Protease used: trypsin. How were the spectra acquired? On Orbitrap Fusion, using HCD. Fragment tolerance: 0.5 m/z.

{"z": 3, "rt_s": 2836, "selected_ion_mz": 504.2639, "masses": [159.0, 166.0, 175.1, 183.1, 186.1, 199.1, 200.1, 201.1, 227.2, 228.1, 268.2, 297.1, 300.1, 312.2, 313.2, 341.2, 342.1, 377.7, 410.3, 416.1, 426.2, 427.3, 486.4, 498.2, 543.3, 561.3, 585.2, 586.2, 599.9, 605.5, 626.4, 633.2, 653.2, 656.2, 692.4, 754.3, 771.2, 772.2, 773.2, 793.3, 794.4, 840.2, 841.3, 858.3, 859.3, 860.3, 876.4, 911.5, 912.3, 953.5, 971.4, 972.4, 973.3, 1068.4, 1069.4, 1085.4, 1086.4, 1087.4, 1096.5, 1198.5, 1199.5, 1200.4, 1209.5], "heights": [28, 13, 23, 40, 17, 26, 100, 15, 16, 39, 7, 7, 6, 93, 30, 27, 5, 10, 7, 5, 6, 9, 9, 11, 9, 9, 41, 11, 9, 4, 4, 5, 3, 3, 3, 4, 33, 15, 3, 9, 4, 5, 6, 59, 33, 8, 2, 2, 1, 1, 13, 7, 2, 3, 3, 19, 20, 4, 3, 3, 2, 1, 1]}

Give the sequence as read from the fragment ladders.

The neutral mass of the precursor (m/z 504.2639, 3+) is 1509.770 Da.

The y series goes from the C-terminus, and its starting value is water plus a proton (19.018):
y1 175.1: +156.1 = R
y2 312.2: +137.1 = H
y3 427.3: +115.1 = D
y4 498.2: +70.9 = A
y5 585.2: +87.0 = S
y6 771.2: +186.0 = W
y7 858.3: +87.1 = S
y8 971.4: +113.1 = L/I
y9 1085.4: +114.0 = N
y10 1198.5: +113.1 = L/I
Step from the final y ion to the whole peptide (MH+): 312.3 = perhaps R + R

Starting from a proton (1.007), the b series reads from the N-terminus:
b2 200.1: +199.1 = possibly A + K/Q
b4 426.2: +226.1 = possibly E + P, or L/I + L/I
b6 653.2: +227.0 = possibly A + R, or K/Q + V, or L/I + N

Between the cleavages of b 200.1 and y 1198.5, by the precursor mass: 113.2 = L/I

What the steps support is (199.1 Da)LLNLSWSADHR; they leave the rest open. Any L could be I.

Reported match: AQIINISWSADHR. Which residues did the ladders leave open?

AQ weighs 199.096, for the gap of 199.1.
Calculated mass 1509.769 Da; observed 1509.770 Da.

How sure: high
Labelled peaks: y_1 (175.1), y_2 (312.2), y_3 (427.3), y_4 (498.2), y_5 (585.2), y_6 (771.2), y_7 (858.3), y_8 (971.4), y_8 2+ (486.4), y_9 (1085.4), y_9 2+ (543.3), y_10 (1198.5), y_10 2+ (599.9), y_11 2+ (656.2), b_2 (200.1), b_4 (426.2), b_6 (653.2), y_6-NH3 (754.3), y_7-NH3 (841.3), y_9-NH3 (1068.4), b_2-NH3 (183.1), imm(W) (159.0), y_5 isotope (586.2), y_6 isotope (772.2), y_7 isotope (859.3), y_8 isotope (972.4)